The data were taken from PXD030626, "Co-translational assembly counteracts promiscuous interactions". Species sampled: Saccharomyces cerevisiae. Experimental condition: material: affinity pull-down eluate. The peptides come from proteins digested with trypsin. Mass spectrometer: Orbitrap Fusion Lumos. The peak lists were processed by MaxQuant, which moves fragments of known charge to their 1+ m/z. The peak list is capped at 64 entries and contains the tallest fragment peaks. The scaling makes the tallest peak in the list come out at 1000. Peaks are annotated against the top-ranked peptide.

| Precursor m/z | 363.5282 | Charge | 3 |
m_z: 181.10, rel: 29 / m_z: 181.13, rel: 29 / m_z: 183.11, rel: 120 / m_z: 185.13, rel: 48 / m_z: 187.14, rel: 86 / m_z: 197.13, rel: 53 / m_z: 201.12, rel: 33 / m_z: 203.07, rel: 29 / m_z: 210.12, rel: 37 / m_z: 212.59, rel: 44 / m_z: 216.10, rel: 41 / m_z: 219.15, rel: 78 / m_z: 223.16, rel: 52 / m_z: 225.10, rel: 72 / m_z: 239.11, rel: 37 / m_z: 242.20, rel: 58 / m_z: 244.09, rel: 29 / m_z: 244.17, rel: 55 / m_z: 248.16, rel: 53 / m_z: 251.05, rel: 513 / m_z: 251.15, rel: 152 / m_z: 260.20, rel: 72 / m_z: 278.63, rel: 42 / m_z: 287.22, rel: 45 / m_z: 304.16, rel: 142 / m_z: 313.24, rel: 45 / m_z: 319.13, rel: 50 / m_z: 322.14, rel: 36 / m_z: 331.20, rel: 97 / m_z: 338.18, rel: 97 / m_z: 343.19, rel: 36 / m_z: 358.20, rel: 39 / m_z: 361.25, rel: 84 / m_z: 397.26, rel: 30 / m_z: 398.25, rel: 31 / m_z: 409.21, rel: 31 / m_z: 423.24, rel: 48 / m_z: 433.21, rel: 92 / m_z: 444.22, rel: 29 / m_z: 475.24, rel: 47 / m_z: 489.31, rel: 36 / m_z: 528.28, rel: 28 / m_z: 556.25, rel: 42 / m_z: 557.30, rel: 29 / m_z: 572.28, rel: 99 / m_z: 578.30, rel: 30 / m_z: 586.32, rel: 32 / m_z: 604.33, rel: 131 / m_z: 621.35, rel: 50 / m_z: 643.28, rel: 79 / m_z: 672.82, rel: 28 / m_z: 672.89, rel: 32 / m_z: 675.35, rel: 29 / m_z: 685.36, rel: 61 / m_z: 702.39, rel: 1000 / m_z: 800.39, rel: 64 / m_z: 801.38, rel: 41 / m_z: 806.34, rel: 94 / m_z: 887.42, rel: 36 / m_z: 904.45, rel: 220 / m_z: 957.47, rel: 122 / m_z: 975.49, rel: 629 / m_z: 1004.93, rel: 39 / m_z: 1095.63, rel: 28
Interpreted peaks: 304.16 y2, 433.21 y3, 702.39 y5, 409.21 y6^2+, 904.45 y7, 975.49 y8, 185.13 b2, 572.28 y4-17, 685.36 y5-17, 343.19 y5-17^2+, 800.39 y6-17, 887.42 y7-17, 444.22 y7-17^2+, 957.47 y8-18, 244.17 a3, 203.07 internal SD, 528.28 internal LREE
Match: LASDLREER
Match probability: 99%
Formula: C44H77N15O17; Share of listed intensity explained: 48%; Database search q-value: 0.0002; Protein: rDNA transcriptional regulator POL5 (POL5, P39985); Observed mass: 1087.563 Da